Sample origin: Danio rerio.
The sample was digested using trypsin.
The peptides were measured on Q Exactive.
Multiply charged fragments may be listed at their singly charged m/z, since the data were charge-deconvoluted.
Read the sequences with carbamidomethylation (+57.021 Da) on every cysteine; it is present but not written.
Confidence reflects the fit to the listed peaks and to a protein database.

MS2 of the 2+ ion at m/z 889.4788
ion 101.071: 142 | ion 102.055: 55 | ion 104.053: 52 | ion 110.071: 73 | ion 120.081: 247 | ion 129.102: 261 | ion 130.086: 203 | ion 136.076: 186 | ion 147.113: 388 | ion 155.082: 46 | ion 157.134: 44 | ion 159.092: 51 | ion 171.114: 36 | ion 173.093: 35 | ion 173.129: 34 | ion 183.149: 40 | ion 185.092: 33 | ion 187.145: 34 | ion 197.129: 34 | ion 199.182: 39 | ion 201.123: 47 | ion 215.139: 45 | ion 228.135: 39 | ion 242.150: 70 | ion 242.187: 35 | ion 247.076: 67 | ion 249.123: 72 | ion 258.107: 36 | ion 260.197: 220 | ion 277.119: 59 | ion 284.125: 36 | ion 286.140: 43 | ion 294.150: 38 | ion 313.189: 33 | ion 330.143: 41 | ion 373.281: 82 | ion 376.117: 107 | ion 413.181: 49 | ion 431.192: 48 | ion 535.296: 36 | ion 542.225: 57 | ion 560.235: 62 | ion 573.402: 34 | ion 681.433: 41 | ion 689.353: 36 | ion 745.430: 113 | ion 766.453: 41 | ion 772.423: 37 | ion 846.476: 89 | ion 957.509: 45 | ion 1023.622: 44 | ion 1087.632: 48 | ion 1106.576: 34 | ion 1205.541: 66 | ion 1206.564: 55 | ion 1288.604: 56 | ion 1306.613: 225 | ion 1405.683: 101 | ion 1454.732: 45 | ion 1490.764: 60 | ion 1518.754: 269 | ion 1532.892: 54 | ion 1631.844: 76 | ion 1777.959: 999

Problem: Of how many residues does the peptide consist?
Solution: The peptide has 15 residues.

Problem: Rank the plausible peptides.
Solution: MDELQLFRGDTVLLK (prob. 99%)

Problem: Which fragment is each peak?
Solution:
imm. Q: 101.071
imm. E: 102.055
imm. M: 104.053
imm. F: 120.081
y1-18: 129.102
y1-17: 130.086
y1: 147.113
y2-18: 242.187
b2: 247.076
y2: 260.197
y3: 373.281
b3: 376.117
y5: 573.402
y13(2+): 766.453
b11-18: 1288.604
b11: 1306.613
b12: 1405.683
a13: 1490.764
b13: 1518.754
b14: 1631.844
parent: 1777.959

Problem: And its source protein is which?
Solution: Transitional endoplasmic reticulum ATPase (vcp, Q7ZU99), residues 46 to 60.

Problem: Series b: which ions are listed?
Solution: b2, b3, b11, b12, b13 and b14.

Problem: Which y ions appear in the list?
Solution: y1, y2, y3, y5 and y13.